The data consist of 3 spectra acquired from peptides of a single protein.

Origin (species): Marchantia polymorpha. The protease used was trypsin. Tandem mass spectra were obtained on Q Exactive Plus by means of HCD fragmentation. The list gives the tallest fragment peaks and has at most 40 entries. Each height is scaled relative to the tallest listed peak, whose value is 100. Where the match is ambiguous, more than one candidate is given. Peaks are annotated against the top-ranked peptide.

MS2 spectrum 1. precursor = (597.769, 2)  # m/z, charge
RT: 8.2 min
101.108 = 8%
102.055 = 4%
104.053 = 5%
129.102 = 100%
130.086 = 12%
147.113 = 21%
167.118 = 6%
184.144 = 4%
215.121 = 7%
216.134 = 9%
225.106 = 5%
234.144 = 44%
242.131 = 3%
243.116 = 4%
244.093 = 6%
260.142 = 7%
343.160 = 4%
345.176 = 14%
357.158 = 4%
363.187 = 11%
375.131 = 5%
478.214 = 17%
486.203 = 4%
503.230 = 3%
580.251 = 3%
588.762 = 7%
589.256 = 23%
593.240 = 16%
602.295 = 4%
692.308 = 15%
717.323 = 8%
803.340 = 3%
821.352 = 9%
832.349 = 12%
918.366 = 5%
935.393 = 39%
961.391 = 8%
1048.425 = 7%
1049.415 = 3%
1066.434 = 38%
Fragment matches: 147.113 y1; 234.144 y2; 363.187 y3; 478.214 y4; 593.240 y5; 692.308 y6; 821.352 y7; 935.393 y8; 1066.434 y9; 260.142 b2; 503.230 b4; 602.295 b5; 717.323 b6; 832.349 b7; 961.391 b8; 1048.425 b9; 129.102 y1-H2O; 130.086 y1-NH3; 216.134 y2-H2O; 345.176 y3-H2O; 803.340 y7-H2O; 918.366 y8-NH3; 1049.415 y9-NH3; 242.131 b2-H2O; 243.116 b2-NH3; 357.158 b3-NH3; 486.203 b4-NH3; 101.108 a1; 588.762 prec-H2O^2; 589.256 prec-NH3^2; 244.093 NE internal; 343.160 NEV internal; 375.131 MNE internal; 102.055 E immonium; 104.053 M immonium
Proposed sequence: KMNEVDDESK
Confidence in the match: 0.99

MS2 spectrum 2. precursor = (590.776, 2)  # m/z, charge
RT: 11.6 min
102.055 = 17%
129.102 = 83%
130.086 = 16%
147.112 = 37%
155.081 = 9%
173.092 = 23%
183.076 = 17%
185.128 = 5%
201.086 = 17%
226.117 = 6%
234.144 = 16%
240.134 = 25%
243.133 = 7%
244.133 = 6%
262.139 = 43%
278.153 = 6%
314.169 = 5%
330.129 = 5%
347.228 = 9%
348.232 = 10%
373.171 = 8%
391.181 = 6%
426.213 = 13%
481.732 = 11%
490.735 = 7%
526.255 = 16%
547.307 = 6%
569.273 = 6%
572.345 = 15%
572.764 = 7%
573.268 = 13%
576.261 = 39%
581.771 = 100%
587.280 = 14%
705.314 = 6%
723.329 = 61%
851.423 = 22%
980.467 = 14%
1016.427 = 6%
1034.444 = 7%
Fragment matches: 147.112 y1; 262.139 y2; 391.181 y3; 576.261 y5; 723.329 y6; 851.423 y7; 426.213 y7^2; 980.467 y8; 490.735 y8^2; 526.255 y9^2; 201.086 b2; 330.129 b3; 1034.444 b9; 129.102 y1-H2O; 130.086 y1-NH3; 373.171 y3-H2O; 705.314 y6-H2O; 481.732 y8-H2O^2; 183.076 b2-H2O; 587.280 b5-H2O; 1016.427 b9-H2O; 102.055 a1; 173.092 a2; 581.771 prec-H2O^2
Proposed sequence: EAEKFGQEDK
Confidence in the match: 0.99

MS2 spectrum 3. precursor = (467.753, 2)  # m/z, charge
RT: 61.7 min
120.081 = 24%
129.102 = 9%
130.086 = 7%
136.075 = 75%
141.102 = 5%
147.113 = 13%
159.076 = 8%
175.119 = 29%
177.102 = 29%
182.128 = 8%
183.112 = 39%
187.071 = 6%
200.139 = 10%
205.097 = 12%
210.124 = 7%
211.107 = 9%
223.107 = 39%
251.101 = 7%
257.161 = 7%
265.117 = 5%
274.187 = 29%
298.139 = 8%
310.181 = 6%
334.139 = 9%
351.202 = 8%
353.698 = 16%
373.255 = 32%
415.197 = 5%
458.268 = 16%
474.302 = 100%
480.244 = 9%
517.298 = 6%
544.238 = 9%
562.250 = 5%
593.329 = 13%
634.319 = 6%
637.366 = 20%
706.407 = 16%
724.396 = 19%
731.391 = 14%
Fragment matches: 175.119 y1; 274.187 y2; 373.255 y3; 474.302 y4; 637.366 y5; 724.396 y6; 211.107 b2; 298.139 b3; 562.250 b5; 257.161 y2-NH3; 310.181 y5-H2O^2; 353.698 y6-H2O^2; 544.238 b5-H2O; 183.112 a2; 223.107 SY-CO internal; 251.101 SY internal; 265.117 YT internal; 136.075 Y immonium
Proposed sequence: [-17.0265]-QVSYTVVR
Confidence in the match: 0.99

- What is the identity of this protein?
  Uncharacterized protein (AXG93_1409s1230, A0A176WKT2).

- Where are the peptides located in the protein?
  KMNEVDDESK (151-160), QVSYTVVR (161-168), EAEKFGQEDK (588-597).

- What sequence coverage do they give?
  The sequence coverage is 28 of 711 residues, equal to 4%.